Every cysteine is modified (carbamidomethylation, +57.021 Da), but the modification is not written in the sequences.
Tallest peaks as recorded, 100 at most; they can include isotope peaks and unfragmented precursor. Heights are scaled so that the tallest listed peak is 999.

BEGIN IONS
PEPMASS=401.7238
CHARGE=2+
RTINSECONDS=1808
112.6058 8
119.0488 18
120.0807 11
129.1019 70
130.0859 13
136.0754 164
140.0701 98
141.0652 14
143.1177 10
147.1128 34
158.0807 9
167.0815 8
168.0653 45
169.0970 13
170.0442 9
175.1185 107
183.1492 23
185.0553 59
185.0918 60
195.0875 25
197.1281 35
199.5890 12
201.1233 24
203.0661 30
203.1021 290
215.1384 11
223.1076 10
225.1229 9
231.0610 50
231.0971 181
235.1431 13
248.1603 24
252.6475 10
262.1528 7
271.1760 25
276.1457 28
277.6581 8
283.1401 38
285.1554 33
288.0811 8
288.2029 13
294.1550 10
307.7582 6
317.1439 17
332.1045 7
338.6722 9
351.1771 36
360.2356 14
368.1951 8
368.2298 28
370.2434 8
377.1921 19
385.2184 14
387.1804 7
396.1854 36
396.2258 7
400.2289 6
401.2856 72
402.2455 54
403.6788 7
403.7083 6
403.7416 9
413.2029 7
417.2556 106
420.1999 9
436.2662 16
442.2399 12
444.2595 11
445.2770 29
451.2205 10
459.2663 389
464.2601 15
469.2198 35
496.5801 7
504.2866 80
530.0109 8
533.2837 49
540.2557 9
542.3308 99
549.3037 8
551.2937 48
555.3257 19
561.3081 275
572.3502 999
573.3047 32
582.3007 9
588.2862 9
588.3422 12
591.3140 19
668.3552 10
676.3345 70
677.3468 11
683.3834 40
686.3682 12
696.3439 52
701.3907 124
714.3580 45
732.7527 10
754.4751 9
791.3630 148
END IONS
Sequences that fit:
  TELGNLR (99%)
Modifications: none
Chemical formula: C33H59N11O12
Calculated mass: 801.4345 Da
Mass error: -1.8 ppm
Explained intensity: 46%
Cleavages seen: 5 of 6
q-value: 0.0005
From protein: Large ribosomal subunit protein uL29 (G4V5M1)
Organism: Schistosoma mansoni
Precursor neutral mass: 801.433 Da
Residues the ladder does not order: G4-N5
Marked peaks: 175.1185 = y1 | 203.1021 = a2 | 231.0971 = b2 | 271.1760 = y2-NH3 | 285.1554 = int. LGN | 288.2029 = y2 | 385.2184 = y3-NH3 | 442.2399 = y4-NH3 | 459.2663 = y4 | 555.3257 = y5-NH3 | 572.3502 = y5 | 683.3834 = y6-H2O | 701.3907 = y6
Probable second peptide in the scan: GVHGLSYVDDGSGGKR (4+, m/z 401.70): 294.1550 = b3 | 351.1771 = b4 | 360.2356 = y3 | 417.2556 = y4 | 464.2601 = b5 | 504.2866 = y5 | 551.2937 = b6 | 561.3081 = y6 | 676.3345 = y7 | 714.3580 = b7 | 791.3630 = y8

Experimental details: Taxonomy: Schistosoma mansoni. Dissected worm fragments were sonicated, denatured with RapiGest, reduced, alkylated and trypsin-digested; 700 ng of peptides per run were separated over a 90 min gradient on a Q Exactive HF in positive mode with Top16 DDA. Recorded for this sample: material: esophageal fragment of adult worm; time: adult, 45 days after mouse infection. The digestion used trypsin. The instrument was Q Exactive HF.